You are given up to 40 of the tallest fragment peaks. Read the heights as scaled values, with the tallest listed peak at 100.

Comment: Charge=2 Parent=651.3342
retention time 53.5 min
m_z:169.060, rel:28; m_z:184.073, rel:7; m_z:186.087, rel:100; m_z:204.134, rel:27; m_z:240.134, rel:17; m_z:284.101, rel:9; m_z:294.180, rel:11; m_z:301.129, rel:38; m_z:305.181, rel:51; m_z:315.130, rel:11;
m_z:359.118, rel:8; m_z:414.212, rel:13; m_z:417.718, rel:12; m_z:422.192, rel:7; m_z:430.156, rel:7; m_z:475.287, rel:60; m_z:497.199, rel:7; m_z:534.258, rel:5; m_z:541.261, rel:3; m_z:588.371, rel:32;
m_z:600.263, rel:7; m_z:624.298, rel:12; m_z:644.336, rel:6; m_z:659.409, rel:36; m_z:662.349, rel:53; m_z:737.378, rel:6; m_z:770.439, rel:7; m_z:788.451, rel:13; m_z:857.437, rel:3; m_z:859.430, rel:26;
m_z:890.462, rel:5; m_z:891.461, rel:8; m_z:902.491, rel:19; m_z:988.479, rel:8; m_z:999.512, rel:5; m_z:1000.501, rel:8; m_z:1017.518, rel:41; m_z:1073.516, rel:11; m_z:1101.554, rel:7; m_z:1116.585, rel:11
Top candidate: ANVDNEALGLTGK (fairly confident, 90%)
Modified residues: none
Theoretical neutral mass: 1300.6623 Da
Explained intensity: 63%
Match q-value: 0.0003
Source protein: Apolipoprotein B (Q91480)
Location: 805-817
Taxon: Salmo salar
Measured neutral mass: 1300.654 Da
Explained peaks: b(2) 186.09, y(5) 475.29, y(3) 305.18, y(10) 1017.52, y(7) 659.41, y(6) 588.37, b(2)-NH3 169.06, y(2) 204.13, y(9) 902.49, y(8) 788.45, y(11) 1116.59, int(NEA) 315.13, y(10)-NH3 1000.50, int(DNE) 359.12, int(DNEA) 430.16, y(8)-H2O 770.44, b(5)-NH3 497.20, y(10)-H2O 999.51

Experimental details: Sample source (organism): Salmo salar. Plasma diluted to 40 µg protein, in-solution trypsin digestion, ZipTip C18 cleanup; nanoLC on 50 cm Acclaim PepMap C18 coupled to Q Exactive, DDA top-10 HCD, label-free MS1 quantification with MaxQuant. Enzyme: trypsin. Spectra were acquired on Q Exactive.